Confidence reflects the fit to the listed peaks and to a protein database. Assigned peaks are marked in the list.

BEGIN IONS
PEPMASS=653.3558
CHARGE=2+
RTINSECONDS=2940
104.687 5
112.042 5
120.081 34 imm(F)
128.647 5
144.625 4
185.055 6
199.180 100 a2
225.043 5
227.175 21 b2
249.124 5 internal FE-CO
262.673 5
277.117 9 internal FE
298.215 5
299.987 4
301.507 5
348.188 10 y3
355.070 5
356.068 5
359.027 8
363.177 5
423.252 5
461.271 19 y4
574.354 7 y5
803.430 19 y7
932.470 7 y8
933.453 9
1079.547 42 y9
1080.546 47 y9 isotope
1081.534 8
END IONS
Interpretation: IIFENDILNSK
Estimated probability: 0.99
Modifications: none
Formula: C59H96N14O19
Theoretical neutral mass: 1304.6976 Da
Share of listed intensity explained: 77%
Bonds covered: 6 of 10
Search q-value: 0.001
Measured neutral mass: 1304.697 Da
Order not shown by the fragments: N5-D6, N9-K11

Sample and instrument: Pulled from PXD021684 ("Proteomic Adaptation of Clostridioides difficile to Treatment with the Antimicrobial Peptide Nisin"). The sample derives from Clostridioides difficile 630. Sonication lysis, membrane enrichment by ultracentrifugation with high-salt/carbonate washes, cytosolic supernatant; SDS-PAGE, lanes cut into slices, in-gel trypsin digestion; nanoLC C18 80 min gradient; cytosol on LTQ Orbitrap XL top5, membrane on Q Exactive top10. Experimental condition: strain: 630Δerm; genotype: wild type; material: cells; medium: brain heart infusion; treatment: none (control, before nisin); time: 0 min; extract: membrane fraction; method: Q Exactive, top10 DDA. The digest was prepared with trypsin. Fragmentation: HCD.